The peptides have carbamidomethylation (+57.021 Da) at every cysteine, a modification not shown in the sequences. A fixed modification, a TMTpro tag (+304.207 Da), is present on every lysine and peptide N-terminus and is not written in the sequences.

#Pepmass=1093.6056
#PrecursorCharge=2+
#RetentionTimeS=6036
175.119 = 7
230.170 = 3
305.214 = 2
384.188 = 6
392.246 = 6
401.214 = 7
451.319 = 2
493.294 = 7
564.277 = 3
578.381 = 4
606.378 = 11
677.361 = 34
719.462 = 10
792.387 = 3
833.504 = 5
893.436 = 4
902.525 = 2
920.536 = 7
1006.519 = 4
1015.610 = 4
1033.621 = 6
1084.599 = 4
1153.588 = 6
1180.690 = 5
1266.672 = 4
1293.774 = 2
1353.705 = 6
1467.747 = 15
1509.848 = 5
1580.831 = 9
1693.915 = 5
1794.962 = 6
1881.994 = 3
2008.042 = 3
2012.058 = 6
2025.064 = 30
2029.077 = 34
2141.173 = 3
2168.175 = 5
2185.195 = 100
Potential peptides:
1. STLINSLFLTDLYPER (confidence 0.99)
Chemical formula: C94[13C]7H161N21[15N]2O30 | Calculated mass: 2185.1955 Da | Bonds covered: 14 of 15 | Neutral mass: 2185.197 Da | Order not fixed by the main ion series: P14-E15
Ions assigned: 175.119 [y1 +R], 401.214 [y3 +PE], 564.277 [y4 +Y], 677.361 [y5 +L], 792.387 [y6 +D], 893.436 [y7 +T], 1006.519 [y8 +L], 1153.588 [y9 +F], 1266.672 [y10 +L], 1353.705 [y11 +S], 1467.747 [y12 +N], 1580.831 [y13 +I], 1693.915 [y14 +L], 1794.962 [y15 +T], 392.246 [b1 +S], 493.294 [b2 +T], 606.378 [b3 +L], 719.462 [b4 +I], 833.504 [b5 +N], 920.536 [b6 +S], 1033.621 [b7 +L], 1180.690 [b8 +F], 1293.774 [b9 +L], 1509.848 [b11 +TD], 384.188 [y3-NH3], 902.525 [b6-H2O], 1015.610 [b7-H2O], 578.381 [a3], 1084.599 [precursor-H2O²⁺], 305.214 [whole tag]

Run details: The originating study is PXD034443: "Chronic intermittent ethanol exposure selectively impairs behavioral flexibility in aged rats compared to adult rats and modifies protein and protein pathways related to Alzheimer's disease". The biological source of the sample is Rattus norvegicus. Sample conditions: material: hippocampus; time: young adult (8 weeks old at start); tmt mix: ethanol gavage and water gavage rats; fraction: 17. The peptides come from proteins digested with trypsin. Acquired on Q Exactive HF.